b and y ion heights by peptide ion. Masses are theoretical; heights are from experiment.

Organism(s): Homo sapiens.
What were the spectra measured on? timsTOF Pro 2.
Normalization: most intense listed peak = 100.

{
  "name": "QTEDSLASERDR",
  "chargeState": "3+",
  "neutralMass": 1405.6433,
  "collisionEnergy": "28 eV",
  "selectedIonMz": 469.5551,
  "mz": [223.627, 367.183, 423.725, 446.247, 467.241, 524.755, 559.260, 589.276, 616.773, 639.800, 662.322, 674.299, 733.359],
  "rel_int": [63, 49, 83, 34, 67, 100, 60, 81, 53, 65, 78, 39, 31],
  "ion": ["y3++", "y6++", "y7++", "y3", "y8++", "y9++", "b10++", "y10++", "b11++", "y11++", "y5", "b6", "y6"]
}

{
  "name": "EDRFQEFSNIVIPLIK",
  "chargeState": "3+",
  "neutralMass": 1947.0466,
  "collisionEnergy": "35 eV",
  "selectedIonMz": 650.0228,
  "mz": [373.281, 403.177, 470.334, 548.246, 583.418, 633.791, 676.305, 682.486, 683.325, 795.570, 805.348, 844.936, 909.613, 952.416, 996.645, 1039.448, 1153.491, 1272.756],
  "rel_int": [38, 53, 100, 43, 41, 70, 67, 68, 46, 68, 65, 88, 53, 83, 7, 42, 32, 41],
  "ion": ["y3", "b6++", "y4", "b4", "y5", "b10++", "b5", "y6", "b11++", "y7", "b6", "b14++", "y8", "b7", "y9", "b8", "b9", "y11"]
}

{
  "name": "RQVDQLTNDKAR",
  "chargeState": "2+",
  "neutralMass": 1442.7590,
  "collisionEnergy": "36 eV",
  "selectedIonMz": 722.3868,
  "mz": [384.235, 489.278, 499.262, 603.321, 704.369, 945.511, 1070.522, 1287.665],
  "rel_int": [31, 67, 100, 43, 42, 38, 39, 23],
  "ion": ["b3", "y4", "b4", "y5", "y6", "y8", "b9", "y11"]
}

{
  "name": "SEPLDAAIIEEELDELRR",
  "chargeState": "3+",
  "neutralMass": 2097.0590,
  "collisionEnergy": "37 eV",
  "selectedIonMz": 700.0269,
  "mz": [573.347, 594.796, 651.338, 684.320, 688.374, 707.880, 743.399, 778.918, 836.431, 892.973, 941.499, 1301.670, 1485.791],
  "rel_int": [18, 46, 44, 54, 24, 63, 45, 39, 48, 28, 100, 21, 42],
  "ion": ["y4", "y9++", "y10++", "b7", "y5", "y11++", "y12++", "y13++", "y14++", "y15++", "y16++", "y10", "y12"]
}

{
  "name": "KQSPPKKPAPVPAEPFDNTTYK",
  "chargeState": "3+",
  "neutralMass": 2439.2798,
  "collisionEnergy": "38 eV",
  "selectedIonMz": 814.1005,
  "mz": [344.193, 441.246, 481.793, 530.319, 579.853, 626.314, 641.801, 663.898, 728.420, 794.488, 887.954, 907.994, 962.578, 985.463, 1066.063, 1156.600, 1158.699, 1185.542, 1282.595],
  "rel_int": [45, 34, 45, 47, 100, 35, 59, 35, 50, 27, 38, 6, 36, 35, 38, 55, 18, 34, 48],
  "ion": ["b3", "b4", "b9++", "b10++", "b11++", "y5", "y11++", "b13++", "b14++", "b7", "y16++", "b17++", "b9", "y8", "b20++", "y21++", "b11", "y10", "y11"]
}

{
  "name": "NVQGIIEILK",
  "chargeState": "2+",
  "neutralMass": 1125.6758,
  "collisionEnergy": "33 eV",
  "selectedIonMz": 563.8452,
  "mz": [342.177, 373.281, 502.324, 512.283, 615.408, 785.513, 913.572],
  "rel_int": [55, 64, 43, 42, 55, 84, 100],
  "ion": ["b3", "y3", "y4", "b5", "y5", "y7", "y8"]
}

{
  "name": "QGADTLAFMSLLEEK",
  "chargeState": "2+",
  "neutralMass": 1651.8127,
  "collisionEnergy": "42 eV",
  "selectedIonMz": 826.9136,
  "mz": [372.151, 405.198, 518.282, 586.283, 718.398, 804.389, 849.439, 996.507, 1067.544, 1180.628, 1281.676, 1396.703],
  "rel_int": [75, 33, 100, 30, 40, 45, 36, 60, 32, 13, 34, 35],
  "ion": ["b4", "y3", "y4", "b6", "y6", "b8", "y7", "y8", "y9", "y10", "y11", "y12"]
}

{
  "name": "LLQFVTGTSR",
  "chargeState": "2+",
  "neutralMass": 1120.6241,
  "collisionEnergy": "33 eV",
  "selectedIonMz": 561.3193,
  "mz": [227.175, 363.199, 420.220, 521.268, 620.336, 767.405, 895.463, 1008.547],
  "rel_int": [100, 30, 29, 79, 20, 76, 67, 20],
  "ion": ["b2", "y3", "y4", "y5", "y6", "y7", "y8", "y9"]
}

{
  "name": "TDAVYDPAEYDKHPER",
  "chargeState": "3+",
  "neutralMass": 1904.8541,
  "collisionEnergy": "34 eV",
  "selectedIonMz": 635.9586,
  "mz": [401.214, 472.733, 538.273, 621.299, 666.368, 678.813, 760.344, 809.878, 944.458, 1241.591, 1356.618],
  "rel_int": [47, 74, 43, 68, 53, 96, 100, 75, 42, 19, 45],
  "ion": ["y3", "y7++", "y4", "y10++", "y5", "y11++", "y12++", "y13++", "y7", "y10", "y11"]
}

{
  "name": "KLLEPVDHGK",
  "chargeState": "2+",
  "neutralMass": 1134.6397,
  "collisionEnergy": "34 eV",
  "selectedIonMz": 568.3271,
  "mz": [341.193, 355.270, 456.220, 484.313, 652.341, 680.434, 781.384, 795.461, 894.468, 1007.552],
  "rel_int": [40, 59, 100, 51, 82, 52, 44, 46, 85, 53],
  "ion": ["y3", "b3", "y4", "b4", "y6", "b6", "y7", "b7", "y8", "y9"]
}

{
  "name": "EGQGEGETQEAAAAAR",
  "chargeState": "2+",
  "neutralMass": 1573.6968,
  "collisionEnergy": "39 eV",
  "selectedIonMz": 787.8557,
  "mz": [317.193, 530.305, 659.347, 787.406, 888.453, 1074.517, 1203.560, 1260.582],
  "rel_int": [71, 60, 41, 50, 100, 17, 65, 36],
  "ion": ["y3", "y6", "y7", "y8", "y9", "y11", "y12", "y13"]
}

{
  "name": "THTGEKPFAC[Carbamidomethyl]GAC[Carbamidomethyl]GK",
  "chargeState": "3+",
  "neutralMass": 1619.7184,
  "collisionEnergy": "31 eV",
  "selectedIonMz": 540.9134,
  "mz": [239.114, 340.162, 397.183, 484.210, 526.226, 548.257, 612.779, 641.289, 654.321, 691.813, 709.303, 737.814, 870.360, 967.412, 1281.571],
  "rel_int": [42, 42, 43, 66, 48, 95, 57, 35, 42, 100, 47, 43, 59, 77, 60],
  "ion": ["b2", "b3", "b4", "y9++", "b5", "y10++", "y11++", "y12++", "b6", "y13++", "b13++", "b14++", "y8", "y9", "y12"]
}

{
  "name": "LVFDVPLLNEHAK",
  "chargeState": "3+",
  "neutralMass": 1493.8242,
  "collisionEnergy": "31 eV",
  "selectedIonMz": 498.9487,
  "mz": [412.735, 461.261, 475.255, 598.294, 711.378, 824.462, 921.515],
  "rel_int": [82, 58, 39, 34, 100, 37, 41],
  "ion": ["y7++", "y8++", "b4", "y5", "y6", "y7", "y8"]
}